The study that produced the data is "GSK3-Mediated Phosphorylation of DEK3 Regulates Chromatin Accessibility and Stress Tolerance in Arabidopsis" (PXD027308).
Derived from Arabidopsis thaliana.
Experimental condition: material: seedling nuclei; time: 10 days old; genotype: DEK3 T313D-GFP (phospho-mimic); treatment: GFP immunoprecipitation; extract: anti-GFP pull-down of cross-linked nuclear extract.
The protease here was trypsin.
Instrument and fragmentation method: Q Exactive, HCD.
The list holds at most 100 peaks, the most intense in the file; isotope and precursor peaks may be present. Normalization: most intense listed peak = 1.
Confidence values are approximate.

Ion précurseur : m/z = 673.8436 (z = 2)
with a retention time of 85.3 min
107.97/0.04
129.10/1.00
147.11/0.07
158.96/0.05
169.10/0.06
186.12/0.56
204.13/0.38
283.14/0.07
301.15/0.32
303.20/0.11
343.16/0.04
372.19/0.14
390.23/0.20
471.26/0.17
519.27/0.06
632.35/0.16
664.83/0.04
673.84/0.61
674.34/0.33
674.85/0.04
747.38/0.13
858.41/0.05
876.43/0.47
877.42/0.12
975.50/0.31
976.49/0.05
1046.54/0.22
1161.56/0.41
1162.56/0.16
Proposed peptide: GKDAVEDLESVGK
How sure: 0.99
Competing matches: none in contention
Elemental formula: C56H95N15O23 | Theoretical neutral mass: 1345.6725 Da | Protein match: Dermcidin (DCD, P81605) | Species: Homo sapiens | Specificity: one end was not made by the enzyme
Fragment annotation: 129.10 -> y1-H2O, 673.84 -> prec^2, 186.12 -> b2, 876.43 -> y8, 1161.56 -> y11, 204.13 -> y2, 674.34 -> prec^2 isotope, 301.15 -> b3, 975.50 -> y9, 1046.54 -> y10, 390.23 -> y4, 471.26 -> b5, 632.35 -> y6, 1162.56 -> y11 isotope, 372.19 -> b4, 747.38 -> y7, 303.20 -> y3, 147.11 -> y1, 283.14 -> b3-H2O, 169.10 -> b2-NH3, 519.27 -> y5, 858.41 -> y8-H2O, 976.49 -> y9 isotope, 664.83 -> prec-H2O^2